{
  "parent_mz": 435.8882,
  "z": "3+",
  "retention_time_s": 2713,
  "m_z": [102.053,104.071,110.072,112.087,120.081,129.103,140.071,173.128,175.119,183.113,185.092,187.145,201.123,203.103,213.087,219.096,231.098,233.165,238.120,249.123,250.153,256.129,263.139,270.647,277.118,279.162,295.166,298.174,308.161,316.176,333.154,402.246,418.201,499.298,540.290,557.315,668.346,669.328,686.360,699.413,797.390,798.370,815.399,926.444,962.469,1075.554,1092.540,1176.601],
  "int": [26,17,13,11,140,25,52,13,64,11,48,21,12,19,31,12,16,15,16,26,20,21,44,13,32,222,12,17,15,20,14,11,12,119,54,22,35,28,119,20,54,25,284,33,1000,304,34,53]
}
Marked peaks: 102.053 = a1; 112.087 = imm(R-NH3); 120.081 = imm(F); 175.119 = y1; 203.103 = a2; 213.087 = b2-H2O; 231.098 = b2; 249.123 = FE-CO internal; 270.647 = y4-NH3++; 277.118 = FE internal; 279.162 = y4++; 540.290 = y4-NH3; 557.315 = y4; 668.346 = y5-H2O; 669.328 = y5-NH3; 686.360 = y5; 797.390 = y6-H2O; 798.370 = y6-NH3; 815.399 = y6; 962.469 = y7; 1075.554 = y8; 1176.601 = y9
Sequences that fit:
  ETIFEEPRER (secure, 99%)
Mods: none | Precursor error: +5.1 ppm | Backbone bonds with an ion: 7 of 9 | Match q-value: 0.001 | From protein: Proline-rich protein 14 (PRR14, Q9BWN1) | Protein positions: 496-505 | Taxon: Homo sapiens | Measured neutral mass: 1304.643 Da | Order taken from the database: P7-E9

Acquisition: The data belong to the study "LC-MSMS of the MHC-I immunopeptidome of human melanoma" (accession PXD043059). The sample was prepared from Homo sapiens. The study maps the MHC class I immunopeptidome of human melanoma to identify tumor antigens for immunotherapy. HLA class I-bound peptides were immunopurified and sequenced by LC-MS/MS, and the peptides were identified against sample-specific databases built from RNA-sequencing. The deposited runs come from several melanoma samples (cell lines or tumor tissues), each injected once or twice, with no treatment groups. Conditions of this sample: extract: MHC class I immunoprecipitated peptides. Proteolytic digestion was not part of the sample preparation. Which instrument? orbitrap.